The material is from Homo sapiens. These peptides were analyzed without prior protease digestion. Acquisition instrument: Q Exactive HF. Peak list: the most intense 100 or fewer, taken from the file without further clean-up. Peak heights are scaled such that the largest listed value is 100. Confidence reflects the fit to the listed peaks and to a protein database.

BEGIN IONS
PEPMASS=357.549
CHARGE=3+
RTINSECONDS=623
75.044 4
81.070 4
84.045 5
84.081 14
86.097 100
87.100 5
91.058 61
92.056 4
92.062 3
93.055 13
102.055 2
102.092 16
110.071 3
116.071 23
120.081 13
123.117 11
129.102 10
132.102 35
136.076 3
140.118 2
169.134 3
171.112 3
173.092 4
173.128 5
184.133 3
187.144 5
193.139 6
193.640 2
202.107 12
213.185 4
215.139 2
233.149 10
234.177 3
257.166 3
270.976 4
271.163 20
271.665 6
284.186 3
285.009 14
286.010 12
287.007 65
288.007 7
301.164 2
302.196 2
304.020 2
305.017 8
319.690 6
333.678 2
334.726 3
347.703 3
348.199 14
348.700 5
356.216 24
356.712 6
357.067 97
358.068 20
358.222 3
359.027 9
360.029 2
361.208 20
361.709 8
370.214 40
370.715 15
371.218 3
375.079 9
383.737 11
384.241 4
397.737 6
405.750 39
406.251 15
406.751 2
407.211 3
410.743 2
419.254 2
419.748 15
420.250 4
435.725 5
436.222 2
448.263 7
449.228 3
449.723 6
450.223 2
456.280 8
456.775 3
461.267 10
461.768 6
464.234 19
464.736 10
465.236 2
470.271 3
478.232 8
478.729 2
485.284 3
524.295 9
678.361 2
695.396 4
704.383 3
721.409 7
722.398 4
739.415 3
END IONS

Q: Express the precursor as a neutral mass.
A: Neutral mass: 1069.625 Da; formula: (m/z − 1.00728) × 3.

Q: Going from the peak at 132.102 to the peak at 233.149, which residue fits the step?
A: Observed 101.047, residue mass 101.048, matched to threonine (T).

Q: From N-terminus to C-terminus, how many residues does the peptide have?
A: Its length is 9 residues.

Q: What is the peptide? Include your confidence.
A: RRVEPTVTI [95%]

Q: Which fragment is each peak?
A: Imm-L/I at 86.097, b(6)++ at 370.214, y(1) at 132.102, b(6)-H2O++ at 361.208, b(4)++ at 271.163, b(6)++ isotope at 370.715, b(7)++ at 419.748, b(8)-H2O++ at 461.267, y(2) at 233.149, b(4)-NH3 at 524.295, b(6)-H2O++ isotope at 361.709, b(6)-H2O at 721.409, b(8)-H2O++ isotope at 461.768, b(4)++ isotope at 271.665, b(5)++ at 319.690, Imm-L/I isotope at 87.100, Imm-E-H2O at 84.045, b(6)-NH3 at 722.398, b(7)++ isotope at 420.250, b(8)++ at 470.271, b(6) at 739.415, b(6)++ 2nd isotope at 371.218, y(2)-H2O at 215.139, b(7)-H2O++ at 410.743, Imm-E at 102.055

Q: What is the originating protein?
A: HLA class II histocompatibility antigen, DQ beta 1 chain (HLA-DQB1, P01920), residues 125 to 133.